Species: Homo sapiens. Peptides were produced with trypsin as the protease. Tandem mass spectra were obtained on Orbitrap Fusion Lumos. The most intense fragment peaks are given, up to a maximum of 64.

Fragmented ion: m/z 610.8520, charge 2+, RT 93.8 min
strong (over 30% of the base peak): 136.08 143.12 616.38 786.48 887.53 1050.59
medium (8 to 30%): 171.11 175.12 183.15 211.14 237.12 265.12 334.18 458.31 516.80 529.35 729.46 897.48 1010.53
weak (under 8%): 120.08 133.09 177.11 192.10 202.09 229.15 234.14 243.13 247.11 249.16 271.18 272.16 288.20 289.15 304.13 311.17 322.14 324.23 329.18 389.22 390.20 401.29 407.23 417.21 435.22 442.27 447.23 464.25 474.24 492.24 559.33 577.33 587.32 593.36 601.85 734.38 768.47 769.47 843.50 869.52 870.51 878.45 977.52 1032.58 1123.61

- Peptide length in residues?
  Its length is 12 residues.

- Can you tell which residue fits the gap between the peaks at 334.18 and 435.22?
  Gap 101.04: threonine (T), residue mass 101.05.

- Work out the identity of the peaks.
  y1 +R = 175.12, y2 +L = 288.20, y3 +L = 401.29, y4 +G = 458.31, y5 +A = 529.35, y6 +S = 616.38, y7 +L = 729.46, y8 +G = 786.48, y9 +T = 887.53, y10 +Y = 1050.59, b2 +GI = 171.11, b3 +Y = 334.18, b4 +T = 435.22, b5 +G = 492.24, y2-NH3 = 271.18, y8-H2O = 768.47, y9-H2O = 869.52, y10-H2O = 1032.58, y10-H2O^2+ = 516.80, b4-H2O = 417.21, b5-H2O = 474.24, b6-H2O = 587.32, a2 = 143.12, a4 = 407.23, a5 = 464.25, precursor-H2O^2+ = 601.85, internal YT-CO = 237.12, internal YT-H2O = 247.11, internal YT = 265.12, internal TGL = 272.16, internal YTG-H2O = 304.13, internal YTG = 322.14, internal GLSA = 329.18, Imm-Y = 136.08

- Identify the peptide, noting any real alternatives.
  GIYTGLSAGLLR
Match confidence: secure

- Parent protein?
  Mitochondrial 2-oxoglutarate/malate carrier protein (SLC25A11, Q02978), residues 79 to 90.

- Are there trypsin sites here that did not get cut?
  No.

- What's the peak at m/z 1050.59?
  The ion observed at m/z 1050.59 is y10. It represents the last 10 residues (YTGLSAGLLR), charge 1+.

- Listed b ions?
  b2, b3, b4 and b5.